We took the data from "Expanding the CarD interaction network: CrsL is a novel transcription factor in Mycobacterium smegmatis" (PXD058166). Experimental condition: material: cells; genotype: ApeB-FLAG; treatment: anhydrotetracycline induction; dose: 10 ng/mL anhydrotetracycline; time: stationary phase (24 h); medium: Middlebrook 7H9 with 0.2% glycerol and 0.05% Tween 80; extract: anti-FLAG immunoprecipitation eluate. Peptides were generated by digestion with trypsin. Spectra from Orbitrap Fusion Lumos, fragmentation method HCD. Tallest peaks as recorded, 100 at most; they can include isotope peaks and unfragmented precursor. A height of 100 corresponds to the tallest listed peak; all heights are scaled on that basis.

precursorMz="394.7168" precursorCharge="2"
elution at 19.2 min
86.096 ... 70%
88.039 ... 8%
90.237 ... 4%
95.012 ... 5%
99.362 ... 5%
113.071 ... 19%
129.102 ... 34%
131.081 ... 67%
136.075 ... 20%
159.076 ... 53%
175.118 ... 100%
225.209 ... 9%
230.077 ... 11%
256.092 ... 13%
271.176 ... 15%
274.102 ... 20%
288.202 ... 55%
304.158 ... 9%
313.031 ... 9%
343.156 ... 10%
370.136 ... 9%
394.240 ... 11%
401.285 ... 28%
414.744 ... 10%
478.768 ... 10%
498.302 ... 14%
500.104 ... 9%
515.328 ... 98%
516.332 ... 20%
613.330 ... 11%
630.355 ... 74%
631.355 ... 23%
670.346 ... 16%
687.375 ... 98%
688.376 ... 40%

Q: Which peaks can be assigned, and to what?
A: 175.118: y(1), 288.202: y(2), 401.285: y(3), 515.328: y(4), 630.355: y(5), 687.375: y(6), 159.076: b(2), 274.102: b(3), 271.176: y(2)-NH3, 498.302: y(4)-NH3, 613.330: y(5)-NH3, 670.346: y(6)-NH3, 256.092: b(3)-H2O, 370.136: b(4)-H2O, 131.081: a(2), 230.077: internal DN, 86.096: imm(L/I), 88.039: imm(D), 516.332: y(4) 13C, 631.355: y(5) 13C, 688.376: y(6) 13C

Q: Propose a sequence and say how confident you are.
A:
  TGDNLLR (very strong, 99%)

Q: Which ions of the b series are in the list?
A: b2 and b3.

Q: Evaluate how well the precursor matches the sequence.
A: Against the calculated m/z of 394.7167, the error is +0.3 ppm.

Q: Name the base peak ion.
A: m/z 175.118: y(1), the last residue (R), charge 1+.

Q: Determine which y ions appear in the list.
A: y1, y2, y3, y4, y5 and y6.